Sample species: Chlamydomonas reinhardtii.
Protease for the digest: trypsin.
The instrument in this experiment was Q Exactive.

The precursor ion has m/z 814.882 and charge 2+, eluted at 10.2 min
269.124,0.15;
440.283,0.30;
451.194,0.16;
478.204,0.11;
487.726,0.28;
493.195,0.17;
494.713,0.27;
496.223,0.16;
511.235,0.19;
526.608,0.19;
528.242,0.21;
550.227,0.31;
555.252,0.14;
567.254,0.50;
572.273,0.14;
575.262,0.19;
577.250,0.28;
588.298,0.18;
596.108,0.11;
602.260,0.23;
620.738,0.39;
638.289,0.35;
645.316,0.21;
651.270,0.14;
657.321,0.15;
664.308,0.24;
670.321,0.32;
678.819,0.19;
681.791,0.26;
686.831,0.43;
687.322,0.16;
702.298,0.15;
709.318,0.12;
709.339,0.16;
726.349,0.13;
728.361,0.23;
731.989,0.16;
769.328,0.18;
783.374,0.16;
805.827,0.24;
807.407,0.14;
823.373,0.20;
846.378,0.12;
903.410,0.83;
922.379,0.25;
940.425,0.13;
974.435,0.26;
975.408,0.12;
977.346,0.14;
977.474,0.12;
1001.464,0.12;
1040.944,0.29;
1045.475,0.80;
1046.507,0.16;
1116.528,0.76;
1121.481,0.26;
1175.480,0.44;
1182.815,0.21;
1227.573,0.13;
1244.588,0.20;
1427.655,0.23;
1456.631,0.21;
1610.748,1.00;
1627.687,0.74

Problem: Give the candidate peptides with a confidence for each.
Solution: QQQQAAAGGGSGPC(cam)GVR (near certain, 99%)

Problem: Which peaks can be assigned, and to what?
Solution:
487.726 → y11++
496.223 → b4-NH3+
567.254 → b5-NH3+
588.298 → y5+
638.289 → b6-NH3+
645.316 → y6+
686.831 → y15++
709.318 → b7-NH3+
726.349 → b7+
783.374 → b8+
823.373 → b9-NH3+
846.378 → y9+
903.410 → y10+
974.435 → y11+
1045.475 → y12+
1116.528 → y13+
1121.481 → b13-NH3+
1227.573 → y14-NH3+
1244.588 → y14+

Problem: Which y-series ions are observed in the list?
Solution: y5, y6, y9, y10, y11, y12, y13, y14 and y15.

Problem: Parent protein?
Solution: NADPH:adrenodoxin oxidoreductase, mitochondrial (CHLRE_13g562550v5, A0A2K3CZ17), residues 307 to 323.